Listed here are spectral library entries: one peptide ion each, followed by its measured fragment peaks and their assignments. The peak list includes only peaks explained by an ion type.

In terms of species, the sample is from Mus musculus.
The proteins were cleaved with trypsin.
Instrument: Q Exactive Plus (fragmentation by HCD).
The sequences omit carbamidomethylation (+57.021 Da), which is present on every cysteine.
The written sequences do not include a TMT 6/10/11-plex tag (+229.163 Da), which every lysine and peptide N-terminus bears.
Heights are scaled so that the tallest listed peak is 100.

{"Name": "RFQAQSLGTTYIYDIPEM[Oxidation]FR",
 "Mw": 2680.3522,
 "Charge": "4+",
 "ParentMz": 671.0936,
 "productMz": [101.071, 120.081, 136.076, 158.092, 175.119, 199.107, 201.123, 227.102, 230.170, 237.123, 249.160, 251.102, 265.118, 277.154, 279.097, 305.160, 316.163, 322.187, 348.162, 374.138, 386.274, 392.181, 405.224, 430.751, 465.262, 469.222, 474.266, 521.803, 530.808, 534.267, 559.319, 598.265, 600.838, 609.843, 631.319, 651.361, 660.366, 695.317, 732.892, 741.898, 744.403, 798.438, 808.399, 859.430, 860.496, 923.428, 937.483, 947.529, 1022.492, 1032.614, 1060.614, 1086.492, 1117.637, 1291.728, 1301.717, 1319.730],
 "abundance": [1.6, 8.7, 100.0, 4.2, 11.0, 3.9, 3.8, 5.6, 12.0, 2.6, 7.3, 2.6, 1.5, 2.8, 6.4, 2.1, 4.2, 4.0, 11.9, 1.7, 1.6, 3.1, 7.9, 4.1, 2.4, 2.6, 9.9, 1.6, 9.8, 4.4, 13.5, 3.6, 16.0, 12.5, 43.3, 35.0, 30.3, 28.2, 9.6, 16.5, 11.8, 4.7, 4.1, 7.2, 1.6, 4.5, 5.5, 1.9, 6.4, 1.8, 1.5, 3.0, 1.6, 1.5, 2.9, 2.5],
 "label": ["Q immonium", "F immonium", "Y immonium", "y(1)-NH3", "y(1)", "internal PE-CO", "internal SL", "internal PE", "intact tag", "internal TY-CO", "internal YI-CO", "internal YD-CO", "internal TY", "internal YI", "internal YD", "y(2)-NH3", "y(5)-CH4SO²⁺", "y(2)", "y(5)²⁺", "internal PEM[Oxidation]", "b(1)", "internal IYD", "y(3)-CH4SO", "b(5)²⁺", "b(6)-H2O²⁺", "y(3)", "b(6)²⁺", "b(7)-H2O²⁺", "b(7)²⁺", "y(4)-CH4SO", "b(8)²⁺", "y(4)", "b(9)-H2O²⁺", "b(9)²⁺", "y(5)-CH4SO", "b(10)-H2O²⁺", "b(10)²⁺", "y(5)", "b(11)-H2O²⁺", "b(11)²⁺", "y(6)-CH4SO", "b(12)²⁺", "y(6)", "y(7)-CH4SO", "b(5)", "y(7)", "b(14)²⁺", "b(6)", "y(8)-CH4SO", "a(7)", "b(7)", "y(8)", "b(8)", "a(10)", "b(10)-H2O", "b(10)"]}
Chance of being right: 99%

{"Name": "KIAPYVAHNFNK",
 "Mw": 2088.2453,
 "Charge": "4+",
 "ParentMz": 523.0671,
 "productMz": [110.071, 120.081, 181.108, 209.103, 230.169, 233.127, 252.108, 261.122, 294.217, 323.145, 350.757, 360.191, 376.274, 386.277, 434.803, 436.233, 444.747, 446.946, 473.289, 484.960, 490.317, 516.334, 518.813, 519.059, 565.869, 587.427, 601.386, 637.385, 700.508, 734.399, 751.426, 771.546, 888.485, 1031.659, 1201.757],
 "abundance": [100.0, 3.5, 2.5, 3.2, 38.6, 3.5, 6.7, 3.9, 6.3, 1.2, 6.7, 3.0, 19.2, 31.0, 8.3, 1.1, 5.4, 5.5, 4.4, 8.4, 25.0, 70.5, 5.8, 4.9, 46.9, 3.0, 51.5, 21.1, 3.1, 5.9, 17.0, 4.6, 2.3, 3.3, 1.3],
 "label": ["H immonium", "F immonium", "internal AH-CO", "internal AH", "intact tag", "internal PY-CO", "internal HN", "internal PY", "b(1)²⁺", "internal AHN", "b(2)²⁺", "internal PYV", "y(1)", "b(3)²⁺", "b(4)²⁺", "y(5)-NH3²⁺", "y(5)²⁺", "b(8)³⁺", "y(2)-NH3", "b(9)³⁺", "y(2)", "b(5)²⁺", "precursor-NH3⁴⁺", "precursor-NH3⁴⁺ isotope", "b(6)²⁺", "b(1)", "b(7)²⁺", "y(3)", "b(2)", "y(4)-NH3", "y(4)", "b(3)", "y(5)", "b(5)", "b(7)"]}
Chance of being right: 99%

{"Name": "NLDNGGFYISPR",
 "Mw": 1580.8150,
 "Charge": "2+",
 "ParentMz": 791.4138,
 "productMz": [112.087, 120.081, 136.075, 157.108, 158.092, 175.119, 185.091, 201.123, 230.169, 255.144, 272.171, 316.217, 342.176, 344.212, 359.203, 429.300, 457.295, 472.286, 572.323, 635.349, 686.364, 743.384, 782.902, 800.406, 896.460, 919.476, 930.444, 947.473, 993.478, 1010.500, 1082.539, 1110.539, 1125.527, 1223.620, 1238.608],
 "abundance": [5.7, 21.3, 40.0, 2.4, 6.2, 20.3, 2.6, 2.5, 100.0, 29.2, 19.3, 12.3, 11.9, 37.9, 8.1, 8.0, 9.7, 3.3, 34.3, 3.3, 5.0, 3.3, 13.2, 21.3, 12.3, 7.6, 3.5, 25.9, 4.1, 30.6, 5.6, 16.4, 8.7, 3.5, 9.0],
 "label": ["R-NH3 immonium", "F immonium", "Y immonium", "y(1)-H2O", "y(1)-NH3", "y(1)", "internal SP", "internal IS", "intact tag", "y(2)-NH3", "y(2)", "a(1)", "y(3)-NH3", "b(1)", "y(3)", "a(2)", "b(2)", "y(4)", "b(3)", "y(5)", "b(4)", "b(5)", "precursor-NH3²⁺", "b(6)", "y(8)", "a(7)", "b(7)-NH3", "b(7)", "y(9)-NH3", "y(9)", "a(8)", "b(8)", "y(10)", "b(9)", "y(11)"]}
Chance of being right: 99%

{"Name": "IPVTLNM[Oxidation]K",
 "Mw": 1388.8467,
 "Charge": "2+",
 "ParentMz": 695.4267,
 "productMz": [230.169, 280.165, 298.175, 315.258, 343.253, 376.274, 440.305, 459.312, 492.307, 511.379, 524.307, 539.373, 573.354, 637.354, 640.422, 663.429, 686.437, 753.503, 787.485, 839.553, 851.479, 867.543, 886.553, 983.604, 1047.602],
 "abundance": [100.0, 1.3, 3.0, 36.1, 39.3, 16.5, 1.2, 5.5, 2.9, 1.2, 1.4, 2.2, 7.6, 1.9, 1.9, 24.9, 3.1, 1.4, 8.5, 1.5, 2.2, 1.4, 1.1, 27.3, 5.4],
 "label": ["intact tag", "internal PVT-H2O", "internal PVT", "a(1)", "b(1)", "y(1)", "b(2)", "y(2)-CH4SO", "y(7)-CH4SO²⁺", "a(3)", "y(7)²⁺", "b(3)", "y(3)-CH4SO", "y(3)", "b(4)", "precursor-CH4SO²⁺", "y(4)-CH4SO", "b(5)", "y(5)-CH4SO", "a(6)", "y(5)", "b(6)", "y(6)-CH4SO", "y(7)-CH4SO", "y(7)"]}
Chance of being right: 99%